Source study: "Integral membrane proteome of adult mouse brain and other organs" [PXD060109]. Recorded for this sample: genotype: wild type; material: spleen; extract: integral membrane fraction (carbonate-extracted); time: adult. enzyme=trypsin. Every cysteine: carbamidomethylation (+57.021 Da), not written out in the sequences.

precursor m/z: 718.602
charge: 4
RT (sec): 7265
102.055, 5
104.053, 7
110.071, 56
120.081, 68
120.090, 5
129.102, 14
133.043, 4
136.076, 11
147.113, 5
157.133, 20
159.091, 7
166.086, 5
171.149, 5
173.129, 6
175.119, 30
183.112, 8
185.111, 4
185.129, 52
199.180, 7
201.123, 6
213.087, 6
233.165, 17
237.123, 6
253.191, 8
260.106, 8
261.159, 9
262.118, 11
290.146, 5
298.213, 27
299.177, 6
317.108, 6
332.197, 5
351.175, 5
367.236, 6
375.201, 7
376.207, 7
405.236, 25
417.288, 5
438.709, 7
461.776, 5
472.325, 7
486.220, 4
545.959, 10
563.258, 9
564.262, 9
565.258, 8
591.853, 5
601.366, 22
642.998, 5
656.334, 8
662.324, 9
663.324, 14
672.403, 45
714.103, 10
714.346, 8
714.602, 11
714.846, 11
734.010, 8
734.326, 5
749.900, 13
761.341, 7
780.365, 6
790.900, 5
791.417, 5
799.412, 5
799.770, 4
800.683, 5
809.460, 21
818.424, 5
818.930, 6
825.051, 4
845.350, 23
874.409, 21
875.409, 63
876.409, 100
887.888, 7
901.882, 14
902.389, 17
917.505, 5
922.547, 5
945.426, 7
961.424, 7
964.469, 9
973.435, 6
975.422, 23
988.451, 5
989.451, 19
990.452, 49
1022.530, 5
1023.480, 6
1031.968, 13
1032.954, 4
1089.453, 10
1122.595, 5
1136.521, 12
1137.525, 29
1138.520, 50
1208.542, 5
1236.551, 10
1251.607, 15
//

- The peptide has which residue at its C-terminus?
  That is arginine (R).

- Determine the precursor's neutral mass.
  2870.379 Da, found by subtracting 1.00728 from the m/z and multiplying the difference by 4.

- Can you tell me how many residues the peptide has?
  24 residues.

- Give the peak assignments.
  120.081 (immonium F) | 110.071 (immonium H) | 672.403 (y6) | 175.119 (y1) | 298.213 (int ALL) | 405.236 (y7++) | 845.350 (b14++) | 975.422 (b16++) | 601.366 (y5) | 809.460 (y7) | 902.389 (b15++ iso1) | 901.882 (b15++) | 1031.968 (b17++) | 749.900 (y13++) | 714.602 (prec-NH3++++ iso1) | 714.846 (prec-NH3++++ iso2) | 1089.453 (b9) | 714.103 (prec-H2O++++) | 545.959 (y14+++) | 714.346 (prec-NH3++++) | 734.010 (b18+++) | 656.334 (b5) | 472.325 (y4) | 317.108 (int SND) | 818.930 (y14++ iso1) | 102.055 (immonium E) | 461.776 (y8++) | 922.547 (y8) | 818.424 (y14++) | 800.683 (b20+++) | 642.998 (y17+++) | 591.853 (y10++) | 133.043 (immonium C(cam)) | 825.051 (y21+++)

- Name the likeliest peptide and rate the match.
  RLEQECEGSFHSNDLFLHAEALLR
Assignment confidence: confident, 99%